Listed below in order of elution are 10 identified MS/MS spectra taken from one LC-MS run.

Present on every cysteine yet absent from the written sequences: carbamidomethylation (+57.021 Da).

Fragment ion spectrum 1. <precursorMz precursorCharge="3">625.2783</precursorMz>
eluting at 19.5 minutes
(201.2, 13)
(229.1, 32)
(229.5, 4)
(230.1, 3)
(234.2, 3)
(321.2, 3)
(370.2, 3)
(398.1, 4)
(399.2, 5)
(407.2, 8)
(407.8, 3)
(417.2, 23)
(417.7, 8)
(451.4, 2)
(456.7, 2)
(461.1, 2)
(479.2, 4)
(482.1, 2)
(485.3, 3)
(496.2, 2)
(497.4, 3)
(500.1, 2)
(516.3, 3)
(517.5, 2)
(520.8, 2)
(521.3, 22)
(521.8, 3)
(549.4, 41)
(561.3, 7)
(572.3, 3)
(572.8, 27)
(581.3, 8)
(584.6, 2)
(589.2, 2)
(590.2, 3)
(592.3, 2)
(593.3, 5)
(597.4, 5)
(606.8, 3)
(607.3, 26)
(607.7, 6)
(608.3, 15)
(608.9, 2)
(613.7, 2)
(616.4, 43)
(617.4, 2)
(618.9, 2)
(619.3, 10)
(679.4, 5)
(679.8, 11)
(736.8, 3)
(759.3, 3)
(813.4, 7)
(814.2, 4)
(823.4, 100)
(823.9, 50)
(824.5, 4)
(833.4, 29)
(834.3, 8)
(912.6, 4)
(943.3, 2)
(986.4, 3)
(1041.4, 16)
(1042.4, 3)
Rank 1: VEPTKNDGAEPEEDESK
Confidence: 0.90
Modified residues: none
Precursor error: -5.0 ppm
Ion assignments: y15(2+) 823.4, y15(3+) 549.4, b2 229.1, y7 833.4, y5 607.3, y7(2+) 417.2, b10(2+) 521.3, b10 1041.4, a2 201.2, p-H2O(3+) 619.3, y7+i 834.3, b9 912.6, b10+i 1042.4, y2 234.2

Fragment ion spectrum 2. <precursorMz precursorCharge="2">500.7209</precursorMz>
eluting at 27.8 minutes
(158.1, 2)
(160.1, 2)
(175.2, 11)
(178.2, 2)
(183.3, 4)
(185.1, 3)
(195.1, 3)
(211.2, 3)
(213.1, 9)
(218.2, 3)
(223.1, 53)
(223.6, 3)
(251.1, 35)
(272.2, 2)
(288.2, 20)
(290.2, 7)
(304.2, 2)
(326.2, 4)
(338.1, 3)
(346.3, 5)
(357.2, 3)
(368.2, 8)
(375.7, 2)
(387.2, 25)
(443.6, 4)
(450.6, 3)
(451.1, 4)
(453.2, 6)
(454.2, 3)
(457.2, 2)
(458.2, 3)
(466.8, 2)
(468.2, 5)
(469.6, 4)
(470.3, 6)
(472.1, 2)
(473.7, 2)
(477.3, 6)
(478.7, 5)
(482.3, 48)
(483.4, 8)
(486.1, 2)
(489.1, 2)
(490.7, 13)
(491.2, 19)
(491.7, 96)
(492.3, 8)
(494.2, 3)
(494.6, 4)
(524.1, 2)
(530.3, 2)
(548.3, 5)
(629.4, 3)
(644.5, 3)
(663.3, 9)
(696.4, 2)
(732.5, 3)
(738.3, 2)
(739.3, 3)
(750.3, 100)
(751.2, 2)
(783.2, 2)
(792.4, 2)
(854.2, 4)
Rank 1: SYSDAMQAK
Confidence: 0.99
Modified residues: none
Precursor error: -5.9 ppm
Ion assignments: y7 750.3, p-H2O(2+) 491.7, a2 223.1, b2 251.1, y6 663.3, b4 453.2, y4 477.3, y5 548.3, y3 346.3, y2 218.2, b3 338.1, y7+i 751.2, y5-H2O 530.3

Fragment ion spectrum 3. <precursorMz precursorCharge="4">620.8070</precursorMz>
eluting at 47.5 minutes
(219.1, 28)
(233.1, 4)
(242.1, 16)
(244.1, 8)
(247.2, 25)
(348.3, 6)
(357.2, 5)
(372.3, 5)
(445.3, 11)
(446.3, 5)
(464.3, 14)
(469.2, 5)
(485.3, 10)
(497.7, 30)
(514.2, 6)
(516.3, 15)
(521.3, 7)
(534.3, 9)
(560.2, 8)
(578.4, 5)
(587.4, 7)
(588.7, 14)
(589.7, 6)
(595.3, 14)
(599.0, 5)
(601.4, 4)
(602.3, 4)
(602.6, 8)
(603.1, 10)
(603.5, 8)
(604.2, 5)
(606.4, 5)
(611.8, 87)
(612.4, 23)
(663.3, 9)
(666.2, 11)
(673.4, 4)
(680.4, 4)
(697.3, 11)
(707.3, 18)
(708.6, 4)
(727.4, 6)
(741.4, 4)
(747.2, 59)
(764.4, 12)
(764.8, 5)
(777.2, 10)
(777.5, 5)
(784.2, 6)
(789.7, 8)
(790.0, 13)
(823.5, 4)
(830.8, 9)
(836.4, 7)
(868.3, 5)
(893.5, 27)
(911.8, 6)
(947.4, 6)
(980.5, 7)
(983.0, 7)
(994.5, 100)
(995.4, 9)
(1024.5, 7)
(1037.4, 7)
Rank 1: IQDQPDQKPGREPDMSAAAGAAVK
Confidence: 0.99
Modified residues: none
Precursor error: -5.5 ppm
Ion assignments: y22(3+) 747.2, b13(3+) 497.7, b2 242.1, y6 516.3, y18(3+) 595.3, y23(3+) 790.0, y16(2+) 764.4, y20(3+) 666.2, y5 445.3, b6 697.3, b4 485.3, y7 587.4, b18(2+) 983.0, y9-H2O 727.4, b17(2+) 947.4, b3 357.2, b6-NH3 680.4

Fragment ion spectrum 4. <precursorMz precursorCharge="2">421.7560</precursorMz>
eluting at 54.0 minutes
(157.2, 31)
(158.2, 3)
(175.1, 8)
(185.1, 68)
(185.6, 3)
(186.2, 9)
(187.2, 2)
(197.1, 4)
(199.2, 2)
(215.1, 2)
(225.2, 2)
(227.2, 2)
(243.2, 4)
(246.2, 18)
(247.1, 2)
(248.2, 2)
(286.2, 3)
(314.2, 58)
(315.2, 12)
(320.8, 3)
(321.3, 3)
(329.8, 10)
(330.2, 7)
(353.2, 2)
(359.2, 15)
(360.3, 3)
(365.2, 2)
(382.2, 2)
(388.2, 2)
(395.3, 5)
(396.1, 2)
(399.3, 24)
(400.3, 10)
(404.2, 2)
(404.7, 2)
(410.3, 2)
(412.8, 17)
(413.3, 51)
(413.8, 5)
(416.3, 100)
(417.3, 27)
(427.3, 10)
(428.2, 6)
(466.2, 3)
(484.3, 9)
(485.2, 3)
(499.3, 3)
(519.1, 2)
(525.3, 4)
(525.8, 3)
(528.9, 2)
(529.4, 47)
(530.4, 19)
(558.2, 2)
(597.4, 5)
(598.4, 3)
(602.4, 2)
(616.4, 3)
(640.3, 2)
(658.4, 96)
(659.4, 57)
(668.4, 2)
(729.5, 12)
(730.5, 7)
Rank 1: LAEIGLAR
Confidence: 0.99
Modified residues: none
Precursor error: -5.6 ppm
Ion assignments: y4 416.3, y6 658.4, b2 185.1, b3 314.2, y5 529.4, a2 157.2, y4+i 417.3, y4-NH3 or a4 399.3, y5+i 530.4, y2 246.2, p-H2O(2+) 412.8, y3 359.2, y7 729.5, b4 427.3, y6(2+) 329.8, b5 484.3, y1 175.1, y7+i 730.5, b6 597.4, y3+i 360.3, a3 286.2, b5-H2O 466.2, b5+i 485.2, b7 668.4

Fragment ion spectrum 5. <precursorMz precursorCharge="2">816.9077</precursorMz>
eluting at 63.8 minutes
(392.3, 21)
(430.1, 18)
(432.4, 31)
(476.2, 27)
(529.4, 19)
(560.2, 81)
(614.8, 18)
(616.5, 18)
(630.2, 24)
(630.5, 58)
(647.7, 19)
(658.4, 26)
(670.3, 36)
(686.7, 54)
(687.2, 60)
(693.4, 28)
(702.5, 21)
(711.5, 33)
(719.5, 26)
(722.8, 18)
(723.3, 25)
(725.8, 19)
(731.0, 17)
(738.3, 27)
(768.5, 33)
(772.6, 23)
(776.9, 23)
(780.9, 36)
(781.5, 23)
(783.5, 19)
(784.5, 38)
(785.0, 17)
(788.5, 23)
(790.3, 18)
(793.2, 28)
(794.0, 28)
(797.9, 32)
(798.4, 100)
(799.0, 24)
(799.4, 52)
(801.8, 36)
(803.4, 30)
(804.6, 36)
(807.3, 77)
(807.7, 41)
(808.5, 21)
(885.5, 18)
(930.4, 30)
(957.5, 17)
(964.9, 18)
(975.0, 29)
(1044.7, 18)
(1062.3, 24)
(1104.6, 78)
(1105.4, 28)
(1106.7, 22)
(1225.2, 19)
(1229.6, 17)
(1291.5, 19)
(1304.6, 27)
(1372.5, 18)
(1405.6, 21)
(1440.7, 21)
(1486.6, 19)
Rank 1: NLTSISNVQEDGTVR
Confidence: 0.90
Modified residues: none
Precursor error: -6.5 ppm
Ion assignments: y10 1104.6, p-H2O(2+) 807.7, y7 804.6, y4 432.4, y10+i 1105.4, y12 1304.6, y6-H2O 658.4, y13 1405.6, b14-H2O 1440.7, b5 529.4, y8-H2O 885.5, b6 616.5, b9 957.5

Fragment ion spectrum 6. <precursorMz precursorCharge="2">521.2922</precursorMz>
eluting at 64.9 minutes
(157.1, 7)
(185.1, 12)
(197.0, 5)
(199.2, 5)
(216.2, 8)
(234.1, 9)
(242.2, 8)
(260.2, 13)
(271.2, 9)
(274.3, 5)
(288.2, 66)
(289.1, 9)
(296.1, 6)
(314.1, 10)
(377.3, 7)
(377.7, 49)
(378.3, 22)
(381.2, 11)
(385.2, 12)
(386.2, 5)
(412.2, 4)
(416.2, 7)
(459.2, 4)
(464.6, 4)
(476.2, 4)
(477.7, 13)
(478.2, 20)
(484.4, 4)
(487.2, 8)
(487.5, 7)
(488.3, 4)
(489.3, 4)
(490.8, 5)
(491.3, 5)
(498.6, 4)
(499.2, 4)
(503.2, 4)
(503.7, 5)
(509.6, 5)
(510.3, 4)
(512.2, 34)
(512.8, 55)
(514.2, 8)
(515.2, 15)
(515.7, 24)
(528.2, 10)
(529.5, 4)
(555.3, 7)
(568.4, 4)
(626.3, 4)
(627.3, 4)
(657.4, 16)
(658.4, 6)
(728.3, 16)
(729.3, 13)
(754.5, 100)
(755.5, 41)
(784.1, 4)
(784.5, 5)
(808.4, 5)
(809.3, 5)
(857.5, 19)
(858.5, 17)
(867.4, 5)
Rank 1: WTPAVAAAVR
Confidence: 0.95
Modified residues: none
Precursor error: -6.6 ppm
Ion assignments: y8 754.5, b2 288.2, y8(2+) 377.7, y8+i 755.5, p-H2O(2+) 512.2, y7 657.4, a2 260.2, b3 385.2, y5 487.2, y4 416.2, y1-H2O 157.1, b5 555.3, y7+i 658.4, b9 867.4, y2 274.3, b6 626.3

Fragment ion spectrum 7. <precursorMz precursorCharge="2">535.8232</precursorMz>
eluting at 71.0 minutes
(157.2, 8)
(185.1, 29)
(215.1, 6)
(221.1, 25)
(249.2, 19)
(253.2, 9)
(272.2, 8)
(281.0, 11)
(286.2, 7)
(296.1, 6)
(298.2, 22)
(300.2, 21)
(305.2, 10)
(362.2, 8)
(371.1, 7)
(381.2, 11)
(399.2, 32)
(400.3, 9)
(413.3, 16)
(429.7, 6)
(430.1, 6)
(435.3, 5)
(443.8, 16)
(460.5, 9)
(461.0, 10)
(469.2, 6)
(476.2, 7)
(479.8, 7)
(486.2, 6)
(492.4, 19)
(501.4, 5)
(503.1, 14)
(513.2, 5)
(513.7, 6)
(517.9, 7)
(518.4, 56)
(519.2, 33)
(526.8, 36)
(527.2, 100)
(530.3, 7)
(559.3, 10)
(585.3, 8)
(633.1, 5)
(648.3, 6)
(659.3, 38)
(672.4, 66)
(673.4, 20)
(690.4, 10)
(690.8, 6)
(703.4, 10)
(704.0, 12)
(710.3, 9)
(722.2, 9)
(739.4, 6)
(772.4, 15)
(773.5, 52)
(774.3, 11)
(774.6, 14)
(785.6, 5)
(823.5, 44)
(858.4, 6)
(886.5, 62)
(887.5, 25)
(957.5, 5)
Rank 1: IAITPVDTLK
Confidence: 0.99
Modified residues: none
Precursor error: -6.0 ppm
Ion assignments: p-H2O(2+) 527.2, y6 672.4, y8 886.5, y7 773.5, b4 399.2, b2 185.1, y8+i 887.5, b3 298.2, y6+i 673.4, y8(2+) 443.8, b4-H2O 381.2, b7 710.3, b4+i 400.3, a2 157.2, y4 476.2, y9 957.5

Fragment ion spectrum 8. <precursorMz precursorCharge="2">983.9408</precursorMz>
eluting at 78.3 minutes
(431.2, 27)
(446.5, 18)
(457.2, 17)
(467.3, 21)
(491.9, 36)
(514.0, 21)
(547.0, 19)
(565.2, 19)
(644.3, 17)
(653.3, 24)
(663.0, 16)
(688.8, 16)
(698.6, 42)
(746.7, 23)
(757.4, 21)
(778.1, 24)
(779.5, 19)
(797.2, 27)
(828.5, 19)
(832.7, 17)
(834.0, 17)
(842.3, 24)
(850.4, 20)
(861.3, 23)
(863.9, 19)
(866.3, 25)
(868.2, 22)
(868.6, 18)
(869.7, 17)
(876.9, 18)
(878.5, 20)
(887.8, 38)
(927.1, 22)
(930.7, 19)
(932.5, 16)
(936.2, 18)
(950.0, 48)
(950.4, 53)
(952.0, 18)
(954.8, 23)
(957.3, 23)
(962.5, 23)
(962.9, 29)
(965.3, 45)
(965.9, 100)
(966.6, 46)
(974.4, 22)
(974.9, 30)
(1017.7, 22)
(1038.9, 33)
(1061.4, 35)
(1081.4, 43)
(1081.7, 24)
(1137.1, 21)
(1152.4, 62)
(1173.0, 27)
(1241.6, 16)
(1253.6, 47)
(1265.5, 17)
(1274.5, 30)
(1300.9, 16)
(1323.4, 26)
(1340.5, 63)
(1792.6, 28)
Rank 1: EILEAASTAMDQEM(ox)QQR
Confidence: 0.90
Modified residues: oxidation on M14
Precursor error: -5.2 ppm
Ion assignments: y11 1340.5, y9 1152.4, y7 950.4, y10 1253.6, y8 1081.4, p-H2O(2+) 974.9, b16 1792.6, y3 431.2, y11-NH3 1323.4, a4 457.2

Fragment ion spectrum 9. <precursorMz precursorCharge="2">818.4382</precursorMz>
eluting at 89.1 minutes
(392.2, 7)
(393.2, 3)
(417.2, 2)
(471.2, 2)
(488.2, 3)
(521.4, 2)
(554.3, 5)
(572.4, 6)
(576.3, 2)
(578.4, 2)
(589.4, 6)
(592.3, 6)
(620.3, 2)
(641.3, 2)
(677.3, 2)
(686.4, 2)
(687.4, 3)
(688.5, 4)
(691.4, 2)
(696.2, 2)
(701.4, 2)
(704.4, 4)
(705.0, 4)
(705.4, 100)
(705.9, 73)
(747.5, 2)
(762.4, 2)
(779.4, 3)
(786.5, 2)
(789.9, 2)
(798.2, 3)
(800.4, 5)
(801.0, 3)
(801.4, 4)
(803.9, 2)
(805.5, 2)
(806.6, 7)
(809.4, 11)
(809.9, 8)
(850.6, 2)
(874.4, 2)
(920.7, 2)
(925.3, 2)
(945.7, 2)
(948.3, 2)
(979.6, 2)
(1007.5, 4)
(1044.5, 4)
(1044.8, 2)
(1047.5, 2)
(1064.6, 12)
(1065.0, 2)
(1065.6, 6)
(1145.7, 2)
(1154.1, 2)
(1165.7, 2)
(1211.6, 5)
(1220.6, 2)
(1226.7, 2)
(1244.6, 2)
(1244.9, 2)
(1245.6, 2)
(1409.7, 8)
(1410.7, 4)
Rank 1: LLPTFGGCVVTVSSAK
Confidence: 0.99
Modified residues: only the fixed ones
Precursor error: -5.1 ppm
Ion assignments: y14(2+) 705.4, y11 1064.6, p-H2O(2+) 809.4, y14 1409.7, y4 392.2, b5 572.4, y6 592.3, b5-H2O 554.3, y12 1211.6, y14+i 1410.7, y10 1007.5, b10 1044.5, y7 691.4, b11 1145.7, b12-H2O 1226.7

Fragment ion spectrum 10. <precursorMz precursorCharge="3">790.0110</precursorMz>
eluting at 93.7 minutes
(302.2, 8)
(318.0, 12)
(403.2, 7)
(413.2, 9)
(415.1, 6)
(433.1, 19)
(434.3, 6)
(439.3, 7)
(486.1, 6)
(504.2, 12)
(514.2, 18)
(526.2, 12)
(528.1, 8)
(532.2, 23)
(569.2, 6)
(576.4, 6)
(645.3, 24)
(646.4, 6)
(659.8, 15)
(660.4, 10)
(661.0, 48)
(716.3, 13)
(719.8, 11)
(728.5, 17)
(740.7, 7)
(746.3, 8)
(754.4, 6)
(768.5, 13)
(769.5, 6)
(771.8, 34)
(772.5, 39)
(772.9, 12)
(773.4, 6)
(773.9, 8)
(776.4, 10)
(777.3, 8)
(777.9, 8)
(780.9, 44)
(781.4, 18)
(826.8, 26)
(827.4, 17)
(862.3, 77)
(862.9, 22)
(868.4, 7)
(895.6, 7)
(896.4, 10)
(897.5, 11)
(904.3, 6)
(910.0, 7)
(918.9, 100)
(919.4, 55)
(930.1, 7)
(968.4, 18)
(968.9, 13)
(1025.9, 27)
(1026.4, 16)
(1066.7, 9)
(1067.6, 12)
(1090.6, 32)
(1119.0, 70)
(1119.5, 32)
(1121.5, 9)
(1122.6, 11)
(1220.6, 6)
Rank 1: MGEDVLATLTEEEERDCENK
Confidence: 0.99
Modified residues: only the fixed ones
Precursor error: -4.0 ppm
Ion assignments: y15(2+) 918.9, y14(2+) 862.3, y19(2+) 1119.0, y18(2+) 1090.6, y17(2+) 1025.9, y13(2+) 826.8, b6 or b12(2+) 645.3, b5 532.2, b4 433.1, y16(2+) 968.4, b5-H2O 514.2, b7 716.3, a5 504.2, b3 318.0, y11(2+) 719.8, y12(2+) 776.4, b4-H2O 415.1, b4+i 434.3

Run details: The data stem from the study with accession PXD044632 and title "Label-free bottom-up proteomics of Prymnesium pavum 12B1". Species of origin: Prymnesium parvum. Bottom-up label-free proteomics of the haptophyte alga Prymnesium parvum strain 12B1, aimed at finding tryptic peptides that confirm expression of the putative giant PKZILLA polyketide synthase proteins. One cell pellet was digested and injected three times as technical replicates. The protease used was trypsin. Instrument used: Orbitrap Fusion. Fragmentation used: CID. The fragment scans are low resolution (about ±0.5 m/z).